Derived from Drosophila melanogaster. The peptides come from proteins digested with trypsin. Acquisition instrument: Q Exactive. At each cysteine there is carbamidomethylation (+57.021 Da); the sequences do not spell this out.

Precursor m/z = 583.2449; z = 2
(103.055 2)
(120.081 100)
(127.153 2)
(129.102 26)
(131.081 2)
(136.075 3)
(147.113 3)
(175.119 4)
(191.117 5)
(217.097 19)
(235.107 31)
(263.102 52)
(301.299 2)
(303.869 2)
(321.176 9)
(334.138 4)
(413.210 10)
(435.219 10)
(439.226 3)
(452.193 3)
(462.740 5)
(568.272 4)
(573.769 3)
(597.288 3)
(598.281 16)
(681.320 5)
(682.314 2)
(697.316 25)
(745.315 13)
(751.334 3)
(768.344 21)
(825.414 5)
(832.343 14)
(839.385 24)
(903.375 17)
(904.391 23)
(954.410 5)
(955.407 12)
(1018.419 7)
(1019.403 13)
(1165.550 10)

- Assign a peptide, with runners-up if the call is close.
  FDASM(ox)YNSSK [99%]

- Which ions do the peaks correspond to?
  {"imm(F)": 120.08, "y1-H2O": 129.10, "imm(Y)": 136.08, "y1": 147.11, "a2": 235.11, "b2": 263.10, "y3": 321.18, "b3": 334.14, "y4": 435.22, "y8++": 452.19, "y5": 598.28, "y6-CH4SO": 681.32, "y6": 745.32, "y7-CH4SO": 768.34, "y7": 832.34, "y8-CH4SO": 839.39, "y8": 903.38, "y9-CH4SO": 954.41, "y9": 1018.42}

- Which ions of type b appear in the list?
  b2 and b3.

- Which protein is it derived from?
  Male fertility factor kl3 (kl-3, A8Y5B7), residues 3814 to 3823.

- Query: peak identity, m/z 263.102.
  Identity of m/z 263.102: b2 - the first 2 residues (FD), charge 1+.

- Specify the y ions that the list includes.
  y1, y3, y4, y5, y6, y7, y8 and y9.